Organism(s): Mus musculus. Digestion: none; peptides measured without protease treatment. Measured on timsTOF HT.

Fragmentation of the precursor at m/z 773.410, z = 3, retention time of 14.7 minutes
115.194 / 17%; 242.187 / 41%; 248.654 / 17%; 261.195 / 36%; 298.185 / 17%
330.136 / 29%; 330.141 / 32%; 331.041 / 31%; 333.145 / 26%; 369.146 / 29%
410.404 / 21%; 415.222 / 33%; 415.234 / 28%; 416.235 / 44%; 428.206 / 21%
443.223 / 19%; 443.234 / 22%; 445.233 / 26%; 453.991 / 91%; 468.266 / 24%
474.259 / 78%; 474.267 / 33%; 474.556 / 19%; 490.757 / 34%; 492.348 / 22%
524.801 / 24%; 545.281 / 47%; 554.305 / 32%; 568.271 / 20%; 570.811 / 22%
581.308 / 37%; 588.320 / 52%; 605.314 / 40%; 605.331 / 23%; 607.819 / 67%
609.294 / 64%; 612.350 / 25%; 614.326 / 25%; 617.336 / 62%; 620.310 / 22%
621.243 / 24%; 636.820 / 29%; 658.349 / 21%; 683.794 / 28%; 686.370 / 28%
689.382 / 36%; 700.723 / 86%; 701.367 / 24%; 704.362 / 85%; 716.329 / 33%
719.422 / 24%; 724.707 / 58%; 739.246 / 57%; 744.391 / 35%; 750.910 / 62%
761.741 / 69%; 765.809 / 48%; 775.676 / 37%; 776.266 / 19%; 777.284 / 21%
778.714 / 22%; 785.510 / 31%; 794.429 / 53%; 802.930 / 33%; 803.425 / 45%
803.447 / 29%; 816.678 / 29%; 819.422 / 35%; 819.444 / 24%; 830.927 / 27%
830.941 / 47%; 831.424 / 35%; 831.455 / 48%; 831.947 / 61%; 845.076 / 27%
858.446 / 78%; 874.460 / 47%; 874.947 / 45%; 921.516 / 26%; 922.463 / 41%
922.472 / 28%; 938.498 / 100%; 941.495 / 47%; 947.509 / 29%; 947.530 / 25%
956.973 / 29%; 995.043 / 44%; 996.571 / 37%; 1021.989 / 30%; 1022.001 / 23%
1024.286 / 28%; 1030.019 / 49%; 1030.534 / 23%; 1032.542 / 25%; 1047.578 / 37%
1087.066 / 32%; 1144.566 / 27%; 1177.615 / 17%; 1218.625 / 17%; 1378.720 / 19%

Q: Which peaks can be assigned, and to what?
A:
* 819.422 = y7
* 947.509 = y8 +K
* 474.259 = y8²⁺
* 1378.720 = y12
* 830.941 = y16²⁺
* 874.460 = y17²⁺ +S
* 938.498 = y18²⁺ +K
* 995.043 = y19²⁺ +L
* 744.391 = y22³⁺ +GGQ
* 330.141 = b4
* 443.223 = b5 +L
* 658.349 = b7 +KS
* 1144.566 = b13
* 636.820 = b14²⁺ +Q
* 922.472 = b19²⁺
* 1030.019 = b21²⁺ +SQ
* 242.187 = y2-H2O
* 607.819 = y11-NH3²⁺
* 956.973 = b20-H2O²⁺

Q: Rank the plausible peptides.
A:
1. SGGQLKSGGPAFGQVKSQESQIK | 99%